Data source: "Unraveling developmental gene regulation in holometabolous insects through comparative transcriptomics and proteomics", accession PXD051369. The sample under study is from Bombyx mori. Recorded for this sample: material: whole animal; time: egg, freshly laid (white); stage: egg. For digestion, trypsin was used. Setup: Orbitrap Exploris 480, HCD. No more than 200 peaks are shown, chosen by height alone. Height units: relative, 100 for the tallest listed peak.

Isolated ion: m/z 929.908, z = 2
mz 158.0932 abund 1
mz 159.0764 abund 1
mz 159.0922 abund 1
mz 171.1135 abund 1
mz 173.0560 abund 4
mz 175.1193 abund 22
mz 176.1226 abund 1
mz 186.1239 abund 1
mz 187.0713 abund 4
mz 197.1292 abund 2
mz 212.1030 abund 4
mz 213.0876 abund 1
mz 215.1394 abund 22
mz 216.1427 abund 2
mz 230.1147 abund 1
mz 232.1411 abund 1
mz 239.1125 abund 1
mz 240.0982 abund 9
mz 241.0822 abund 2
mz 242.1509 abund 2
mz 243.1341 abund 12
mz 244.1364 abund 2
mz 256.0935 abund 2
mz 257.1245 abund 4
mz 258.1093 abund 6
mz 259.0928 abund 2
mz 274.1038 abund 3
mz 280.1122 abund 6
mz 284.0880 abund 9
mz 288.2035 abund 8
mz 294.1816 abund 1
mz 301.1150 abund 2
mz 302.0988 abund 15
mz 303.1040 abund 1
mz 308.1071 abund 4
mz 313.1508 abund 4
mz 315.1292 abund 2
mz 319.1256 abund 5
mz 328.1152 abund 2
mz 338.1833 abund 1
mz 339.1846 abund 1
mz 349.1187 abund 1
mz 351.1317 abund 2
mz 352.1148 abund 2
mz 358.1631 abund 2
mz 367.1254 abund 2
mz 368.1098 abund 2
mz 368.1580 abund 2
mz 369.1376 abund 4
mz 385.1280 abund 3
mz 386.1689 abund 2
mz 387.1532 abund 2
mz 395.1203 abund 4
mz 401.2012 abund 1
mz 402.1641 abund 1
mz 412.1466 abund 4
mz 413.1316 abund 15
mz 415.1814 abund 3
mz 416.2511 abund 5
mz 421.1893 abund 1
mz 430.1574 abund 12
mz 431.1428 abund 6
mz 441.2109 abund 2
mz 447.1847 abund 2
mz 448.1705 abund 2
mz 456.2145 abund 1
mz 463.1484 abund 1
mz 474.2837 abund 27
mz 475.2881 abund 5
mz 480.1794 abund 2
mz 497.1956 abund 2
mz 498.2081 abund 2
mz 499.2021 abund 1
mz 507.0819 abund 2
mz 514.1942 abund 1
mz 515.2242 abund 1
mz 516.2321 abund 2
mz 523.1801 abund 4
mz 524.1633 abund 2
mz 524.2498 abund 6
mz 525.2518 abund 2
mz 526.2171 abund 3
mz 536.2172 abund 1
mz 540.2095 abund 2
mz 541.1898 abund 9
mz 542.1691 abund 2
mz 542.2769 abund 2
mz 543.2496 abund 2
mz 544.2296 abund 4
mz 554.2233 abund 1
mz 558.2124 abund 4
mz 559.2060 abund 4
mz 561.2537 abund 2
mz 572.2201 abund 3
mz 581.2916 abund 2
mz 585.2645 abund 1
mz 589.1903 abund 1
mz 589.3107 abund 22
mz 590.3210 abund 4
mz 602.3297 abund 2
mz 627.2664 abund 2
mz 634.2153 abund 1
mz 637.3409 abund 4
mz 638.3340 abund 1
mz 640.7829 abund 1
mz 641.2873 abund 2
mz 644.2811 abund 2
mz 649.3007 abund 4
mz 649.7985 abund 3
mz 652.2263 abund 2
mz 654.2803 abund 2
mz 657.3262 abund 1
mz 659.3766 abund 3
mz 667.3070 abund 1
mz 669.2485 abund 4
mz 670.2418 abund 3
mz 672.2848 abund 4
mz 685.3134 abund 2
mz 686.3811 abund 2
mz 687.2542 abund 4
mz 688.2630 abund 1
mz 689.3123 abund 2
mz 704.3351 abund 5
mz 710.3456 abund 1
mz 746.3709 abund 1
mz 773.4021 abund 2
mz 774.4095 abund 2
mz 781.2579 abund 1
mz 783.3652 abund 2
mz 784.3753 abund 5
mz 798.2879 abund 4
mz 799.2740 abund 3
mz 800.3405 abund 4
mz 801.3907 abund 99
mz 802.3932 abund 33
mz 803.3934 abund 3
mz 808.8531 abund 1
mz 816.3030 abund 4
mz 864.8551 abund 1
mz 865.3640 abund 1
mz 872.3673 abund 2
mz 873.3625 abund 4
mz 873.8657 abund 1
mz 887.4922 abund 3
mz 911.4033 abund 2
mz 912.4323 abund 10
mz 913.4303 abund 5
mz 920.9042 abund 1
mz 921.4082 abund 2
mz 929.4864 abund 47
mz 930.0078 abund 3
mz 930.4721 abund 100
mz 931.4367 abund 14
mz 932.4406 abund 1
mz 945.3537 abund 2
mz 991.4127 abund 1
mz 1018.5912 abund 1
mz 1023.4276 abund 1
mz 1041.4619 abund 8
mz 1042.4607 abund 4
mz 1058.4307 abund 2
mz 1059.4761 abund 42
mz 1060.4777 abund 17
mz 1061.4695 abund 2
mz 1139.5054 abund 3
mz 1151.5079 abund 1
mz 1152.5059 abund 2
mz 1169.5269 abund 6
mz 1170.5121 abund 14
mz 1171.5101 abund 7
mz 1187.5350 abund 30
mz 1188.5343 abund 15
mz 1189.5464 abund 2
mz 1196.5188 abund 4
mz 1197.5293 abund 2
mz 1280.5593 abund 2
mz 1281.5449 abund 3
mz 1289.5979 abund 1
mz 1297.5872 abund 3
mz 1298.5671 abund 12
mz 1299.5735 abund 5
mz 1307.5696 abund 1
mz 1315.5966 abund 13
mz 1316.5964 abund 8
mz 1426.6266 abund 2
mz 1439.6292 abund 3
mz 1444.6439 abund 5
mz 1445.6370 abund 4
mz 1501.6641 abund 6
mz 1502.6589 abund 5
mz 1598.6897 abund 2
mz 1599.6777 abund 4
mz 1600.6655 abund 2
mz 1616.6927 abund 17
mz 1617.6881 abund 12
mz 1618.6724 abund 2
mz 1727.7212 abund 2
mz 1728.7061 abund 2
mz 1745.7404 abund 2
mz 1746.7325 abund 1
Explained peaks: 175.12 = y1 +R; 288.20 = y2 +L; 474.28 = y3 +W; 589.31 = y4 +D; 704.34 = y5 +D; 801.39 = y6 +P; 1059.48 = y8 +EE; 1187.54 = y9 +Q; 1315.60 = y10 +Q; 1444.64 = y11 +E; 1501.66 = y12 +G; 1616.69 = y13 +N(+0.98); 808.85 = y13^2+; 1745.74 = y14 +E; 873.36 = y14^2+; 243.13 = b2 +IE; 358.16 = b3 +N(+0.98); 415.18 = b4 +G; 544.23 = b5 +E; 672.28 = b6 +Q; 800.34 = b7 +Q; 1058.43 = b9 +EE; 158.09 = y1-NH3; 1041.46 = y8-H2O; 1169.53 = y9-H2O; 1170.51 = y9-NH3; 585.26 = y9-H2O^2+; 1297.59 = y10-H2O; 1298.57 = y10-NH3; 649.30 = y10-H2O^2+; 1426.63 = y11-H2O; 1727.72 = y14-H2O; 864.86 = y14-NH3^2+; 526.22 = b5-H2O; 654.28 = b6-H2O; 215.14 = a2; 516.23 = a5; 920.90 = p-H2O^2+; 159.08 = int GE-CO; 173.06 = int N(+0.98)G; 187.07 = int GE; 213.09 = int PD; 230.11 = int EQ-CO; 240.10 = int EQ-H2O; 241.08 = int EE-H2O; 257.12 = int QQ; 258.11 = int EQ; 259.09 = int EE; 284.09 = int EN(+0.98)G-H2O; 302.10 = int EN(+0.98)G; 315.13 = int GEQ; 328.12 = int PDD; 368.16 = int EQQ-H2O; 386.17 = int EQQ; 387.15 = int QEE; 430.16 = int N(+0.98)GEQ; 431.14 = int EN(+0.98)GE; 514.19 = int PDDW; 159.09 = imm. W; 176.12 = y1 13C; 216.14 = a2 13C; 244.14 = b2 13C; 303.10 = int EN(+0.98)G 13C; 475.29 = y3 13C; 649.80 = y10-H2O^2+ 13C; 802.39 = y6 13C; 803.39 = y6 13C2; 865.36 = y14-NH3^2+ 13C; 873.87 = y14^2+ 13C; 921.41 = p-H2O^2+ 13C; 1042.46 = y8-H2O 13C; 1060.48 = y8 13C; 1171.51 = y9-NH3 13C; 1188.53 = y9 13C; 1189.55 = y9 13C2; 1299.57 = y10-NH3 13C; 1316.60 = y10 13C; 1445.64 = y11 13C; 1502.66 = y12 13C; 1617.69 = y13 13C; 1746.73 = y14 13C
Likeliest peptide: IEN(+0.98)GEQQEEPDDWLR (prob. 0.99)
Theoretical neutral mass: 1857.8017 Da | Matched intensity: 58% | Cleavages seen: 13 of 14 | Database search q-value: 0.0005 | Protein match: Alpha-1,4 glucan phosphorylase (100144545, B2CMB5) | Position in protein: 170-184 | Observed mass: 1857.801 Da | Stretches of unproven order: none